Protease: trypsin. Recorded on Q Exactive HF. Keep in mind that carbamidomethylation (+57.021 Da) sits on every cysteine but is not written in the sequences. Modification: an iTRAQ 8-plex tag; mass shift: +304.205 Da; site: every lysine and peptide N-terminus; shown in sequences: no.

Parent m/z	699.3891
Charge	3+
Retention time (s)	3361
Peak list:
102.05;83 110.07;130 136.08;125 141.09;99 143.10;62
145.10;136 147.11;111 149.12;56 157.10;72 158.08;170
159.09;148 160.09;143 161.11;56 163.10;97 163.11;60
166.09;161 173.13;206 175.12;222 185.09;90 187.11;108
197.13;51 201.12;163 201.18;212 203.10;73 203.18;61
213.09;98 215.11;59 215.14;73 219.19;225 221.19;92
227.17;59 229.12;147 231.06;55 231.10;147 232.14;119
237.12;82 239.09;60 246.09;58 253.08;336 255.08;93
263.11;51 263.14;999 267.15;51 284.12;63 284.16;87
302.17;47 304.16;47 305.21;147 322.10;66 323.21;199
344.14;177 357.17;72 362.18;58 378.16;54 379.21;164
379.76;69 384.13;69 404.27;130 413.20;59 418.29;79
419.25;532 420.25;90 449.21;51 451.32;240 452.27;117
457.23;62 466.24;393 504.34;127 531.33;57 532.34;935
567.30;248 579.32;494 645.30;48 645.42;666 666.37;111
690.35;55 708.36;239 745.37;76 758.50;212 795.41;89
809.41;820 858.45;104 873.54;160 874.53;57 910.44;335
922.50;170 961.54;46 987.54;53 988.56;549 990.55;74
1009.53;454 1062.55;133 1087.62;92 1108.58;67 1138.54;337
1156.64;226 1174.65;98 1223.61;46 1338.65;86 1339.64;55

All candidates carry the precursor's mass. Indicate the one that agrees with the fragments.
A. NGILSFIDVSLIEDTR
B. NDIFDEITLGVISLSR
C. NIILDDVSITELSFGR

Select C (NIILDDVSITELSFGR). The counts of b and y ions that match are 2 for A, 2 for B and 20 for C.

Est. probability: 99%
Ion assignments:
immonium E 102.05
int SI-CO 173.13
y1 175.12
int VS 187.11
int IT-H2O 197.13
int SI 201.12
int TE-CO 203.10
int TE-H2O 213.09
y2-NH3 215.11
int IT 215.14
int II 227.17
int LD 229.12
int DD 231.06
int TE 231.10
y2 232.14
int SIT-H2O 284.16
int SIT 302.17
int LDD 344.14
y3-NH3 362.18
y3 379.21
b1 419.25
y4-NH3 449.21
int ILDD 457.23
y4 466.24
a2 504.34
b2 532.34
y5 579.32
b3 645.42
y6-H2O 690.35
y6 708.36
b4 758.50
y7 809.41
b5 873.54
y8 922.50
b6 988.56
y9 1009.53
b7 1087.62
y10 1108.58
b8-H2O 1156.64
b8 1174.65
y11 1223.61
y12 1338.65